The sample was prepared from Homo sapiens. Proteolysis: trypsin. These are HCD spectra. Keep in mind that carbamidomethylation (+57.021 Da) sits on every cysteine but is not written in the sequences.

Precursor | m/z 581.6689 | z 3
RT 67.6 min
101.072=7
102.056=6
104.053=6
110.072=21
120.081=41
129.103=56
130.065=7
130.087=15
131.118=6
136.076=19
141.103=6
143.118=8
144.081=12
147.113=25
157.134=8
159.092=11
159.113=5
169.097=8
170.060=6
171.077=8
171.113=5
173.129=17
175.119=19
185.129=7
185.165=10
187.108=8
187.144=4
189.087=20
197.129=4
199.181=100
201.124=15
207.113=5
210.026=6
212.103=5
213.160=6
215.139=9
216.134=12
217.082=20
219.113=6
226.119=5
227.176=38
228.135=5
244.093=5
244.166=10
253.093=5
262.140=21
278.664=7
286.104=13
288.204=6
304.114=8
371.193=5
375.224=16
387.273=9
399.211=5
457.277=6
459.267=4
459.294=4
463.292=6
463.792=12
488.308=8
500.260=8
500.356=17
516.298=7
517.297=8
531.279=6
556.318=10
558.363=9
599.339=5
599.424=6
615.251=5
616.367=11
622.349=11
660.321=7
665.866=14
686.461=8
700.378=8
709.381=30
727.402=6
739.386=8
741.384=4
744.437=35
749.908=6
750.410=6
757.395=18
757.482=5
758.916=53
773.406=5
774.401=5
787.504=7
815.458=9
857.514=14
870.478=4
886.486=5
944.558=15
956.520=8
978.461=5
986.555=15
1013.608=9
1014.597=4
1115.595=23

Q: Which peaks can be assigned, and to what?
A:
147.11: y1+
262.14: y2+
375.22: y3+
488.31: y4+
616.37: y5+
857.51: y7+
986.56: y8+
1115.60: y9+
622.35: y10++
665.87: y11++
709.38: y12++
758.92: y13++
815.46: y14++
227.18: b2+
886.49: b8+
129.10: y1-H2O+
130.09: y1-NH3+
599.34: y5-NH3+
727.40: y6-NH3+
700.38: y12-H2O++
749.91: y13-H2O++
750.41: y13-NH3++
199.18: a2+
371.19: internal EIQ
101.07: immonium Q
102.06: immonium E

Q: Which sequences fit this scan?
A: IIVSSKEEIQQLLDK
Confidence: confident

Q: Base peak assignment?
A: For m/z 199.181, the assignment is a2+: the first 2 residues (II), charge 1+, minus CO.

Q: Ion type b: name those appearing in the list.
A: b2 and b8.

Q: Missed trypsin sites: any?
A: The number of missed sites is 1: after K6.

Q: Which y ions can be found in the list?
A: y1, y2, y3, y4, y5, y7, y8, y9, y10, y11, y12, y13 and y14.